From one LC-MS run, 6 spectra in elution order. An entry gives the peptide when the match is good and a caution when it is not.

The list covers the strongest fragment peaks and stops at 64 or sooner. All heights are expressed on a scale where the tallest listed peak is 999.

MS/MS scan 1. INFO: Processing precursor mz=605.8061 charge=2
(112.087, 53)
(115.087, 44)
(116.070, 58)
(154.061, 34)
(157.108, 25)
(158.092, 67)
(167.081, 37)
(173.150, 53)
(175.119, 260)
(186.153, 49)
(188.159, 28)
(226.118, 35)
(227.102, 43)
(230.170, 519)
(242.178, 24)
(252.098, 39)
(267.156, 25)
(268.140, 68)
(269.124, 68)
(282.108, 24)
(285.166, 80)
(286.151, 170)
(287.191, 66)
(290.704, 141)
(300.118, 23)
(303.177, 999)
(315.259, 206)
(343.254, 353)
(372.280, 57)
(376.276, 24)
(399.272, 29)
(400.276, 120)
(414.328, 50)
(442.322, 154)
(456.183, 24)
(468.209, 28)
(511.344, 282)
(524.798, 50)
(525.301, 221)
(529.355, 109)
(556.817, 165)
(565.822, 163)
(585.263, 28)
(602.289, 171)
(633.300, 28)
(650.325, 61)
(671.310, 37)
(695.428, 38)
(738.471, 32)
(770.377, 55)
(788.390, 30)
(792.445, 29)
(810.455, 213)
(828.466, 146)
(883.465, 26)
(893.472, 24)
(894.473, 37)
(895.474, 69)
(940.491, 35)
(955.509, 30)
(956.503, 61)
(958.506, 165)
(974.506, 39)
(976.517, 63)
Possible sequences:
1) (tmt)-LVS(ph)PSDQR - 99%
Mass error: +1.6 ppm | Observed mass: 1209.598 Da
Assignments:
(112.087, 53) Imm-R-NH3
(115.087, 44) n/a
(116.070, 58) n/a
(154.061, 34) n/a
(157.108, 25) y1-H2O
(158.092, 67) y1-NH3
(167.081, 37) n/a
(173.150, 53) n/a
(175.119, 260) y1
(186.153, 49) n/a
(188.159, 28) n/a
(226.118, 35) n/a
(227.102, 43) n/a
(230.170, 519) intact tag
(242.178, 24) n/a
(252.098, 39) n/a
(267.156, 25) n/a
(268.140, 68) n/a
(269.124, 68) n/a
(282.108, 24) int. PSD-H2O
(285.166, 80) y2-H2O
(286.151, 170) y2-NH3
(287.191, 66) n/a
(290.704, 141) n/a
(300.118, 23) int. PSD
(303.177, 999) y2
(315.259, 206) a1
(343.254, 353) b1
(372.280, 57) n/a
(376.276, 24) n/a
(399.272, 29) n/a
(400.276, 120) n/a
(414.328, 50) a2
(442.322, 154) b2
(456.183, 24) n/a
(468.209, 28) n/a
(511.344, 282) b3-H3PO4
(524.798, 50) n/a
(525.301, 221) n/a
(529.355, 109) n/a
(556.817, 165) parent-H3PO4++
(565.822, 163) n/a
(585.263, 28) y5-NH3
(602.289, 171) y5
(633.300, 28) n/a
(650.325, 61) n/a
(671.310, 37) y6-H3PO4
(695.428, 38) b5-H3PO4
(738.471, 32) n/a
(770.377, 55) y7-H3PO4
(788.390, 30) n/a
(792.445, 29) n/a
(810.455, 213) b6-H3PO4
(828.466, 146) n/a
(883.465, 26) n/a
(893.472, 24) n/a
(894.473, 37) n/a
(895.474, 69) n/a
(940.491, 35) n/a
(955.509, 30) n/a
(956.503, 61) n/a
(958.506, 165) n/a
(974.506, 39) n/a
(976.517, 63) n/a

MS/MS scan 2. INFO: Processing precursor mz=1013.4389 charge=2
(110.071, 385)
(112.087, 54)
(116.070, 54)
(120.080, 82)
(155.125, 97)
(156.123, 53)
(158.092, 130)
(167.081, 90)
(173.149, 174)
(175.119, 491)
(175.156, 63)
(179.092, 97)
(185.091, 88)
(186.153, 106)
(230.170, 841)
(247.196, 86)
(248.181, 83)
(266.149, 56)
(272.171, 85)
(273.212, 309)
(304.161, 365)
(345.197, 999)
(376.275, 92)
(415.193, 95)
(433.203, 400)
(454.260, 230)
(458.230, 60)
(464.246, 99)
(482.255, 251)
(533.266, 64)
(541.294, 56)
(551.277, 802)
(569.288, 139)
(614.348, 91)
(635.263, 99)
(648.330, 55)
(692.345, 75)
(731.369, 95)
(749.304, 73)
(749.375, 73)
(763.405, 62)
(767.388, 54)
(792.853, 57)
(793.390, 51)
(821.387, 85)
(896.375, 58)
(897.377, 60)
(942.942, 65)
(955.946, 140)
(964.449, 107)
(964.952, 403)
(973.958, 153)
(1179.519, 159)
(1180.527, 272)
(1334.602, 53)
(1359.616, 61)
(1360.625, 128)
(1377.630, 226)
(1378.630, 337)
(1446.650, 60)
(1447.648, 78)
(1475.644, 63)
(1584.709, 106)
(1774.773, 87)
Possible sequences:
1) (tmt)-DHS(ph)PTPSVFNSDEER - 65%
2) (tmt)-DHSPT(ph)PSVFNSDEER - 25%
3) (tmt)-DHSPTPS(ph)VFNSDEER - 5%
Localization is not certain.
Observed mass: 2024.863 Da
Assignments for the first candidate:
(110.071, 385) Imm-H
(112.087, 54) Imm-R-NH3
(116.070, 54) n/a
(120.080, 82) Imm-F
(155.125, 97) n/a
(156.123, 53) n/a
(158.092, 130) y1-NH3
(167.081, 90) int. PS-H2O
(173.149, 174) n/a
(175.119, 491) y1
(175.156, 63) n/a
(179.092, 97) n/a
(185.091, 88) int. PS
(186.153, 106) n/a
(230.170, 841) intact tag
(247.196, 86) n/a
(248.181, 83) n/a
(266.149, 56) n/a
(272.171, 85) n/a
(273.212, 309) n/a
(304.161, 365) y2
(345.197, 999) b1
(376.275, 92) n/a
(415.193, 95) y3-H2O
(433.203, 400) y3
(454.260, 230) a2
(458.230, 60) n/a
(464.246, 99) b2-H2O
(482.255, 251) b2
(533.266, 64) n/a
(541.294, 56) n/a
(551.277, 802) b3-H3PO4
(569.288, 139) n/a
(614.348, 91) n/a
(635.263, 99) y5
(648.330, 55) b4-H3PO4
(692.345, 75) n/a
(731.369, 95) n/a
(749.304, 73) y6
(749.375, 73) b5-H3PO4
(763.405, 62) n/a
(767.388, 54) n/a
(792.853, 57) n/a
(793.390, 51) n/a
(821.387, 85) n/a
(896.375, 58) y7
(897.377, 60) y7 13C
(942.942, 65) n/a
(955.946, 140) n/a
(964.449, 107) parent-H3PO4++
(964.952, 403) n/a
(973.958, 153) n/a
(1179.519, 159) y10
(1180.527, 272) n/a
(1334.602, 53) n/a
(1359.616, 61) y12-H2O
(1360.625, 128) n/a
(1377.630, 226) y12
(1378.630, 337) y12 13C
(1446.650, 60) y13-H3PO4
(1447.648, 78) y13-H3PO4 13C
(1475.644, 63) n/a
(1584.709, 106) n/a
(1774.773, 87) n/a

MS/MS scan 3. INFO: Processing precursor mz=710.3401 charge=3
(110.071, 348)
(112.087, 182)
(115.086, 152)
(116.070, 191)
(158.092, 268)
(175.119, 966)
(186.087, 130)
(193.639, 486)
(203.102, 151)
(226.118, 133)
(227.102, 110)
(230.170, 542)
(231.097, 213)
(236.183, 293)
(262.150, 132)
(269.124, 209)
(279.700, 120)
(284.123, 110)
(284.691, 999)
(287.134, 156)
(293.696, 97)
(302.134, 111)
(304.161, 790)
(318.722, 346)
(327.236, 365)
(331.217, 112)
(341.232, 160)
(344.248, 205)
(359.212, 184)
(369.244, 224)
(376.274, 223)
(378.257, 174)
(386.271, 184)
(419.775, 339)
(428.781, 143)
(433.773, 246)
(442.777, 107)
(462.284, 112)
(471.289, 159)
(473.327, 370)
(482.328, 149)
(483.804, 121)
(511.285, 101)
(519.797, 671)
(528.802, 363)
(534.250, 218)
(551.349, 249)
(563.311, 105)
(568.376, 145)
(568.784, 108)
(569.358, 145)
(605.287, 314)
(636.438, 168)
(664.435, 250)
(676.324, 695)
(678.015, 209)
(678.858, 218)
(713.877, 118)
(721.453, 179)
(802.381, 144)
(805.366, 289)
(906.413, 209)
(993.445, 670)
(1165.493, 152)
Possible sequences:
1) (tmt)-RLS(ph)LGQGDSTEAATEER - 99%
Mass error: -0.7 ppm | Observed mass: 2127.998 Da
Assignments:
(110.071, 348) n/a
(112.087, 182) Imm-R-NH3
(115.086, 152) n/a
(116.070, 191) n/a
(158.092, 268) y1-NH3
(175.119, 966) y1
(186.087, 130) int. GQ
(193.639, 486) b1++
(203.102, 151) int. TE-CO
(226.118, 133) n/a
(227.102, 110) n/a
(230.170, 542) intact tag
(231.097, 213) int. TE
(236.183, 293) n/a
(262.150, 132) n/a
(269.124, 209) n/a
(279.700, 120) n/a
(284.123, 110) int. TEA-H2O
(284.691, 999) b3-H3PO4++
(287.134, 156) y2-NH3
(293.696, 97) n/a
(302.134, 111) int. TEA
(304.161, 790) y2
(318.722, 346) n/a
(327.236, 365) n/a
(331.217, 112) n/a
(341.232, 160) b4-H3PO4++
(344.248, 205) n/a
(359.212, 184) n/a
(369.244, 224) n/a
(376.274, 223) n/a
(378.257, 174) n/a
(386.271, 184) b1
(419.775, 339) n/a
(428.781, 143) n/a
(433.773, 246) b6-H3PO4++
(442.777, 107) n/a
(462.284, 112) b7-H3PO4++
(471.289, 159) n/a
(473.327, 370) n/a
(482.328, 149) b2-NH3
(483.804, 121) n/a
(511.285, 101) n/a
(519.797, 671) b8-H3PO4++
(528.802, 363) n/a
(534.250, 218) y4
(551.349, 249) n/a
(563.311, 105) b9-H3PO4++
(568.376, 145) b3-H3PO4
(568.784, 108) b8++
(569.358, 145) n/a
(605.287, 314) y5
(636.438, 168) n/a
(664.435, 250) n/a
(676.324, 695) y6
(678.015, 209) n/a
(678.858, 218) n/a
(713.877, 118) b12-H3PO4++
(721.453, 179) n/a
(802.381, 144) n/a
(805.366, 289) y7
(906.413, 209) y8
(993.445, 670) y9
(1165.493, 152) y11

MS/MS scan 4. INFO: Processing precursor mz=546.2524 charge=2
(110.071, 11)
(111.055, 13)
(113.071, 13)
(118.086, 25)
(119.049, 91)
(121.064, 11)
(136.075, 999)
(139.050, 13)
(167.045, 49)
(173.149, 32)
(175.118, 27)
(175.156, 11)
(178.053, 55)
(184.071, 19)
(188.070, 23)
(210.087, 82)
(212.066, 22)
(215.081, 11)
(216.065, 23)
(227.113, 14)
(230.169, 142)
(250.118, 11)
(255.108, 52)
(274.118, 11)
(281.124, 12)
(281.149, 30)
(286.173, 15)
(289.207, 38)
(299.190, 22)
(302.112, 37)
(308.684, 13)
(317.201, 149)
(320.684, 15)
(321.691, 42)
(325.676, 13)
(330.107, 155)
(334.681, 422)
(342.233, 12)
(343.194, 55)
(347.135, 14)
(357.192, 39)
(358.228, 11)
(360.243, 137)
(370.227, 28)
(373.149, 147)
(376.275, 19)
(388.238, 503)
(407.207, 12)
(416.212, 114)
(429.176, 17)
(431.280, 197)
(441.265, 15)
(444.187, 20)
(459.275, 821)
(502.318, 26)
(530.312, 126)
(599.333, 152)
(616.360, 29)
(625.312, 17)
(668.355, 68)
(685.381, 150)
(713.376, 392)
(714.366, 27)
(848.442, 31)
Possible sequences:
1) (tmt)-SAAAS(ph)NYV - 99%
Mass error: +0.3 ppm | Observed mass: 1090.490 Da
Assignments:
(110.071, 11) n/a
(111.055, 13) n/a
(113.071, 13) n/a
(118.086, 25) y1
(119.049, 91) n/a
(121.064, 11) n/a
(136.075, 999) Imm-Y
(139.050, 13) n/a
(167.045, 49) n/a
(173.149, 32) n/a
(175.118, 27) n/a
(175.156, 11) n/a
(178.053, 55) n/a
(184.071, 19) n/a
(188.070, 23) n/a
(210.087, 82) n/a
(212.066, 22) n/a
(215.081, 11) n/a
(216.065, 23) n/a
(227.113, 14) n/a
(230.169, 142) intact tag
(250.118, 11) n/a
(255.108, 52) n/a
(274.118, 11) n/a
(281.124, 12) n/a
(281.149, 30) y2
(286.173, 15) n/a
(289.207, 38) a1
(299.190, 22) n/a
(302.112, 37) n/a
(308.684, 13) n/a
(317.201, 149) b1
(320.684, 15) n/a
(321.691, 42) n/a
(325.676, 13) n/a
(330.107, 155) n/a
(334.681, 422) n/a
(342.233, 12) n/a
(343.194, 55) n/a
(347.135, 14) n/a
(357.192, 39) n/a
(358.228, 11) n/a
(360.243, 137) a2
(370.227, 28) b2-H2O
(373.149, 147) n/a
(376.275, 19) n/a
(388.238, 503) b2
(407.207, 12) n/a
(416.212, 114) n/a
(429.176, 17) n/a
(431.280, 197) a3
(441.265, 15) b3-H2O
(444.187, 20) n/a
(459.275, 821) b3
(502.318, 26) a4
(530.312, 126) b4
(599.333, 152) b5-H3PO4
(616.360, 29) n/a
(625.312, 17) n/a
(668.355, 68) n/a
(685.381, 150) n/a
(713.376, 392) b6-H3PO4
(714.366, 27) n/a
(848.442, 31) n/a

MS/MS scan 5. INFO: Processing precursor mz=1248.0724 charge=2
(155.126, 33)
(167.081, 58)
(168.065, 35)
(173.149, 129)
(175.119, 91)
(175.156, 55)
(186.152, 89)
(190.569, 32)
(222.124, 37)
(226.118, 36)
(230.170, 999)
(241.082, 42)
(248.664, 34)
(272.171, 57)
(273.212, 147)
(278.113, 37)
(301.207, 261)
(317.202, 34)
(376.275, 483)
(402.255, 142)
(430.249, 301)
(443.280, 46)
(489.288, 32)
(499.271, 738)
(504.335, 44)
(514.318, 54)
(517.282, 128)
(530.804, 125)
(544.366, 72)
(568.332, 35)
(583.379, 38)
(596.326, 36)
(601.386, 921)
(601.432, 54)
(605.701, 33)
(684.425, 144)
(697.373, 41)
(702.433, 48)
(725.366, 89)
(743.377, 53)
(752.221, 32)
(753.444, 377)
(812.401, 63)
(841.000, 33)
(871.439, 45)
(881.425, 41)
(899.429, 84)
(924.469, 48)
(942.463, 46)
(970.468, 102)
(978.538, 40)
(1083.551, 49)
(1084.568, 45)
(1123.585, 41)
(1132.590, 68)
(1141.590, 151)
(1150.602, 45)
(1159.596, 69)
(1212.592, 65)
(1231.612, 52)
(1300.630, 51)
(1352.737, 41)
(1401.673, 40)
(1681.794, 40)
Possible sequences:
1) (tmt)-AESPES(ph)SAIESTQS(ph)TPQK(tmt) - 25%
2) (tmt)-AESPES(ph)SAIESTQST(ph)PQK(tmt) - 20%
3) (tmt)-AESPESS(ph)AIESTQS(ph)TPQK(tmt) - 10%
4) (tmt)-AESPESS(ph)AIESTQST(ph)PQK(tmt) - 10%
Localization is not certain.
Observed mass: 2494.130 Da
Assignments for the first candidate:
(155.126, 33) n/a
(167.081, 58) n/a
(168.065, 35) n/a
(173.149, 129) n/a
(175.119, 91) n/a
(175.156, 55) n/a
(186.152, 89) n/a
(190.569, 32) n/a
(222.124, 37) n/a
(226.118, 36) int. PQ
(230.170, 999) intact tag
(241.082, 42) n/a
(248.664, 34) n/a
(272.171, 57) n/a
(273.212, 147) a1
(278.113, 37) n/a
(301.207, 261) b1
(317.202, 34) n/a
(376.275, 483) y1
(402.255, 142) a2
(430.249, 301) b2
(443.280, 46) n/a
(489.288, 32) a3
(499.271, 738) b3-H2O
(504.335, 44) y2
(514.318, 54) n/a
(517.282, 128) b3
(530.804, 125) n/a
(544.366, 72) n/a
(568.332, 35) n/a
(583.379, 38) y3-H2O
(596.326, 36) b4-H2O
(601.386, 921) y3
(601.432, 54) n/a
(605.701, 33) n/a
(684.425, 144) y4-H2O
(697.373, 41) n/a
(702.433, 48) y4
(725.366, 89) b5-H2O
(743.377, 53) b5
(752.221, 32) n/a
(753.444, 377) n/a
(812.401, 63) b6-H3PO4
(841.000, 33) n/a
(871.439, 45) n/a
(881.425, 41) n/a
(899.429, 84) b7-H3PO4
(924.469, 48) n/a
(942.463, 46) n/a
(970.468, 102) b8-H3PO4
(978.538, 40) n/a
(1083.551, 49) b9-H3PO4
(1084.568, 45) n/a
(1123.585, 41) n/a
(1132.590, 68) n/a
(1141.590, 151) n/a
(1150.602, 45) n/a
(1159.596, 69) n/a
(1212.592, 65) b10-H3PO4
(1231.612, 52) n/a
(1300.630, 51) n/a
(1352.737, 41) n/a
(1401.673, 40) n/a
(1681.794, 40) n/a

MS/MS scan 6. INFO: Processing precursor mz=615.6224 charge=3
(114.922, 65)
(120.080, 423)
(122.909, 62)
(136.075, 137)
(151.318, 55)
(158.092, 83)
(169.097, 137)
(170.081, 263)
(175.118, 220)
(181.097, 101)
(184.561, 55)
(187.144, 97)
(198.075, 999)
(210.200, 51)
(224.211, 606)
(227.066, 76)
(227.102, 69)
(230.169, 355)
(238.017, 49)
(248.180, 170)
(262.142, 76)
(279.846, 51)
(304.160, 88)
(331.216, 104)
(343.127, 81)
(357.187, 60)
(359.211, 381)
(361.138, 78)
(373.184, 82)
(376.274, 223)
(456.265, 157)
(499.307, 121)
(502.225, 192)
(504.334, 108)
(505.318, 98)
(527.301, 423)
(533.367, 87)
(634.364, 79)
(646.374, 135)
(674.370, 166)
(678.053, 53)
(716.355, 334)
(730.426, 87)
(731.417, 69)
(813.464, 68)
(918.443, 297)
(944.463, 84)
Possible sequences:
1) (tmt)-EPAFEDITLES(ph)ER - 95%
Mass error: +0.5 ppm | Observed mass: 1843.845 Da
Assignments:
(114.922, 65) n/a
(120.080, 423) Imm-F
(122.909, 62) n/a
(136.075, 137) n/a
(151.318, 55) n/a
(158.092, 83) y1-NH3
(169.097, 137) int. PA
(170.081, 263) n/a
(175.118, 220) y1
(181.097, 101) n/a
(184.561, 55) n/a
(187.144, 97) n/a
(198.075, 999) n/a
(210.200, 51) n/a
(224.211, 606) n/a
(227.066, 76) n/a
(227.102, 69) n/a
(230.169, 355) intact tag
(238.017, 49) n/a
(248.180, 170) n/a
(262.142, 76) n/a
(279.846, 51) n/a
(304.160, 88) y2
(331.216, 104) a1
(343.127, 81) n/a
(357.187, 60) n/a
(359.211, 381) b1
(361.138, 78) n/a
(373.184, 82) y3-H3PO4
(376.274, 223) n/a
(456.265, 157) b2
(499.307, 121) a3
(502.225, 192) y4-H3PO4
(504.334, 108) n/a
(505.318, 98) n/a
(527.301, 423) b3
(533.367, 87) n/a
(634.364, 79) n/a
(646.374, 135) a4
(674.370, 166) b4
(678.053, 53) n/a
(716.355, 334) y6-H3PO4
(730.426, 87) n/a
(731.417, 69) n/a
(813.464, 68) n/a
(918.443, 297) b6
(944.463, 84) y8-H3PO4

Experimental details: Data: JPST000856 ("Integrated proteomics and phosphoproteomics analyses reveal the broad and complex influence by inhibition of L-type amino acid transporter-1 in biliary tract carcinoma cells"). Sample organism: Homo sapiens. Experimental condition: strain: HuCCT1; material: biliary tract cancer cells; extract: IMAC phosphopeptide enrichment. enzyme=trypsin. Analysis was carried out on Q Exactive.